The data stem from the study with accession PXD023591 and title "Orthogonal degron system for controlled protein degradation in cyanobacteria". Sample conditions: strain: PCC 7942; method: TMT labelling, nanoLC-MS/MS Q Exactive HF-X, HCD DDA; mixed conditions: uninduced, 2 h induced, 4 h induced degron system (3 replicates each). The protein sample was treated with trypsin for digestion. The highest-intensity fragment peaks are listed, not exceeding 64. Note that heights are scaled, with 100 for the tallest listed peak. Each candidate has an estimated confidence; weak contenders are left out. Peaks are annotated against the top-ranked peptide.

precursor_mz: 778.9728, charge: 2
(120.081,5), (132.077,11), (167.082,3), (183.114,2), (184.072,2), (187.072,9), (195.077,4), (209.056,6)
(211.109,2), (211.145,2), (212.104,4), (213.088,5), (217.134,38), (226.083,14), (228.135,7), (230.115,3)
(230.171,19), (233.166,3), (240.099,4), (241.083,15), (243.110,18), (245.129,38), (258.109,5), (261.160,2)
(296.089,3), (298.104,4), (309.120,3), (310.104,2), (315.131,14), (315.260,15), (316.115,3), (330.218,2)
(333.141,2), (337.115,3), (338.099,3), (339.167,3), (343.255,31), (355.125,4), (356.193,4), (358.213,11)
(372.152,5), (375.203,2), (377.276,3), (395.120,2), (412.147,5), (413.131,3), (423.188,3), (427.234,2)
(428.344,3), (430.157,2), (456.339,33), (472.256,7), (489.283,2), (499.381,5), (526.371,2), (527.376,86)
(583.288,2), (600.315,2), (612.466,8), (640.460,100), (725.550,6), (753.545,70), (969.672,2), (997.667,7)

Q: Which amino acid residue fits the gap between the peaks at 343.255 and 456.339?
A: Gap 113.084: leucine or isoleucine (L/I), residue mass 113.084.

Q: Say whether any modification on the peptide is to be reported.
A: Yes, the peptide has a TMT 6/10/11-plex tag on the N-terminus.

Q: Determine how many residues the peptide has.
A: Residues: 12.

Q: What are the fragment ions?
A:
m/z 333.141: y3
m/z 343.255: b1
m/z 456.339: b2
m/z 527.376: b3
m/z 640.460: b4
m/z 753.545: b5
m/z 997.667: b7
m/z 187.072: y2-H2O
m/z 315.131: y3-H2O
m/z 316.115: y3-NH3
m/z 430.157: y4-NH3
m/z 315.260: a1
m/z 428.344: a2
m/z 499.381: a3
m/z 612.466: a4
m/z 725.550: a5
m/z 969.672: a7
m/z 211.145: int. LP
m/z 217.134: int. PF-CO
m/z 228.135: int. LN
m/z 230.115: int. QE-CO
m/z 233.166: int. FL-CO
m/z 240.099: int. QE-H2O
m/z 243.110: int. NQ
m/z 245.129: int. PF
m/z 258.109: int. QE
m/z 261.160: int. FL
m/z 356.193: int. LNQ
m/z 358.213: int. LPF
m/z 372.152: int. NQE
m/z 375.203: int. FLN
m/z 472.256: int. PFLN
m/z 600.315: int. PFLNQ
m/z 120.081: imm. F
m/z 230.171: tag ion

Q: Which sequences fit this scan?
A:
1. (+229.16)-ILALLPFLNQEG | 90%

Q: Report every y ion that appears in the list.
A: y3.

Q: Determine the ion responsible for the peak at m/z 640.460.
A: m/z 640.460 is b4: the first 4 residues (ILAL), charge 1+.

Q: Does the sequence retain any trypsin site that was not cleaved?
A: There are none.